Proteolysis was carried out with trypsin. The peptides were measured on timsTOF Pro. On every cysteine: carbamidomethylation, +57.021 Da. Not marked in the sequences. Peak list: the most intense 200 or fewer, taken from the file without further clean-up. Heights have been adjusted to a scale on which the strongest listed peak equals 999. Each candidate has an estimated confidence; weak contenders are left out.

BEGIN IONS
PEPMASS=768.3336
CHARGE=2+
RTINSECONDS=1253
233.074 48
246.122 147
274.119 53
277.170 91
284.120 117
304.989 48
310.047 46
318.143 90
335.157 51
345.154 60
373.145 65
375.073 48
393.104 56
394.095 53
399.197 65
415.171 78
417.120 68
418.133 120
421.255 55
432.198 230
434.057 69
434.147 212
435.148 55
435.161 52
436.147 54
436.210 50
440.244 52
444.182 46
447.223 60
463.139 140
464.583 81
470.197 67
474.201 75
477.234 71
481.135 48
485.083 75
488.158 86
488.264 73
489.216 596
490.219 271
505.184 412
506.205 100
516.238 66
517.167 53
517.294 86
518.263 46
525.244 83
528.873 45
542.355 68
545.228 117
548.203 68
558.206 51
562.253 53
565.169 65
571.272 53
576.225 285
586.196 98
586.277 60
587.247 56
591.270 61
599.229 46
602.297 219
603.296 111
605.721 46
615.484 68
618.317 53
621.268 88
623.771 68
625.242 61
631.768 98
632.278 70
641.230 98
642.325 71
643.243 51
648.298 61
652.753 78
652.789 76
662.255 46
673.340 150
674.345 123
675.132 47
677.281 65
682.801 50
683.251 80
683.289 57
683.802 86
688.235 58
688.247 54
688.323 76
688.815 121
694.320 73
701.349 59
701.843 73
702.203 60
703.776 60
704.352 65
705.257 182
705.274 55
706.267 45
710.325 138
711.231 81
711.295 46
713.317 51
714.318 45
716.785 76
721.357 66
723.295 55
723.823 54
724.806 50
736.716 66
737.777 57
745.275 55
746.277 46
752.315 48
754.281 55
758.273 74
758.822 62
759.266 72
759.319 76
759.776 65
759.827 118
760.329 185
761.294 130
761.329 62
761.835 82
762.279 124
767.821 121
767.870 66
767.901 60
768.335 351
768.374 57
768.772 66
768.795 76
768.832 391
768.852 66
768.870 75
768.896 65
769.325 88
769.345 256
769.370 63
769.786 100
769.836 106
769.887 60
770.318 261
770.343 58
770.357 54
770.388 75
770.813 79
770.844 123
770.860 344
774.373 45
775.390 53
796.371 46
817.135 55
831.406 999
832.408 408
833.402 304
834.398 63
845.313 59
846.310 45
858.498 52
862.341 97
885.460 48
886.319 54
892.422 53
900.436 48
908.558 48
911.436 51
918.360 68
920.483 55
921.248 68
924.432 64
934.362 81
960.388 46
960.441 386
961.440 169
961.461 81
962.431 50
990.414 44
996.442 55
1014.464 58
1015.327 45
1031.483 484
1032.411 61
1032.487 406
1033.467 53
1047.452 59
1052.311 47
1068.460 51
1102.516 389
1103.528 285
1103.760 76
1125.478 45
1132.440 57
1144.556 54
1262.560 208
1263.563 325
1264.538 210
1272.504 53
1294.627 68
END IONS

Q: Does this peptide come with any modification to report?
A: No modification to report.

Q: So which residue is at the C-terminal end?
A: Arginine (R).

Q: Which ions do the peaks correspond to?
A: 432.198 [y3] | 489.216 [y4] | 602.297 [y5] | 673.340 [y6] | 774.373 [y7] | 831.406 [y8] | 960.441 [y9] | 1031.483 [y10] | 516.238 [y10^2] | 1102.516 [y11] | 1262.560 [y12] | 631.768 [y12^2] | 688.323 [y13^2] | 274.119 [b2] | 434.147 [b3] | 505.184 [b4] | 576.225 [b5] | 705.257 [b6] | 762.279 [b7] | 934.362 [b9] | 1047.452 [b10] | 415.171 [y3-NH3] | 1014.464 [y10-NH3] | 558.206 [b5-H2O] | 845.313 [b8-H2O] | 246.122 [a2] | 759.319 [p-H2O^2] | 759.827 [p-NH3^2] | 768.335 [p^2] | 345.154 [int LCA] | 435.148 [b3 M+1] | 490.219 [y4 M+1] | 603.296 [y5 M+1] | 674.345 [y6 M+1] | 706.267 [b6 M+1] | 760.329 [p-NH3^2 M+1] | 832.408 [y8 M+1] | 846.310 [b8-H2O M+1] | 961.440 [y9 M+1] | 1032.487 [y10 M+1] | 1103.528 [y11 M+1]

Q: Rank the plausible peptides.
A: {"CLCAAEGTALGPCR": 0.99}

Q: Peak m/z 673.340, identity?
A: m/z 673.340, ion y6, the last 6 residues (ALGPCR), charge 1+.

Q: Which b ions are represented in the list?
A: b2, b3, b4, b5, b6, b7, b9 and b10.